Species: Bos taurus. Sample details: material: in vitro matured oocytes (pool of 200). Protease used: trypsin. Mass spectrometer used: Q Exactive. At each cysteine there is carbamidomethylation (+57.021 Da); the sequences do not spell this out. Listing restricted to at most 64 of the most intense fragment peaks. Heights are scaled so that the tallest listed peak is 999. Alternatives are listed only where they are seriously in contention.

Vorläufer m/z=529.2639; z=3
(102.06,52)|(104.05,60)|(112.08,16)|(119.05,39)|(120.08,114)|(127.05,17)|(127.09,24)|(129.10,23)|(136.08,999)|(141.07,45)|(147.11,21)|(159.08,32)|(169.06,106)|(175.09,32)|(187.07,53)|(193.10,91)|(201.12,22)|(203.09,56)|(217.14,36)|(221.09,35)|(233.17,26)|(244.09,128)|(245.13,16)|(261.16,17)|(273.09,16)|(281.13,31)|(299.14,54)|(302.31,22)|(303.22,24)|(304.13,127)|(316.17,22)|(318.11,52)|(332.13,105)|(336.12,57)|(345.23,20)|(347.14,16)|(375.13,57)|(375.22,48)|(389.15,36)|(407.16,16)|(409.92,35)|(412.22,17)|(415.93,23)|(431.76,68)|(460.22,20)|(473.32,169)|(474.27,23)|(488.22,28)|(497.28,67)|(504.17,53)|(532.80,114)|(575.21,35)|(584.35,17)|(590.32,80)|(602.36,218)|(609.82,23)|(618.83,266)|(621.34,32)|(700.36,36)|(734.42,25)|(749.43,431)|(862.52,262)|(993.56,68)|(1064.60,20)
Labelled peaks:
imm Y	136.08
y6	749.43
y11^2	618.83
y7	862.52
y5	602.36
y4	473.32
internal GDA	244.09
imm F	120.08
y9^2	532.80
b2-H2O	169.06
b3-H2O	332.13
internal GY-CO	193.10
y10^2	590.32
y8	993.56
y7^2	431.76
y8^2	497.28
imm M	104.05
internal GDAM	375.13
internal YGD	336.12
internal AM	203.09
b2	187.07
b5-H2O	504.17
internal DAM	318.11
a1	102.06
y6^2	375.22
b4-H2O	389.15
internal ML-CO	217.14
y12^2	700.36
b6-H2O	575.21
internal GY	221.09
a2	159.08
internal AM-CO	175.09
internal LF-CO	233.17
y2	303.22
y11-H2O^2	609.82
y1-H2O	129.10
internal AML	316.17
y1	147.11
y9	1064.60
y5-H2O	584.35
internal LF	261.16
b4	407.16
internal ML	245.13
Sequences that fit:
1) EGYGDAMLFEGLRK (prob. 99%)
PTMs: none; Mass error: +5.8 ppm; Intensity explained: 87%; Source protein: Protein-arginine deiminase (PADI6, A0AAA9TGP5); Protein positions: 514-527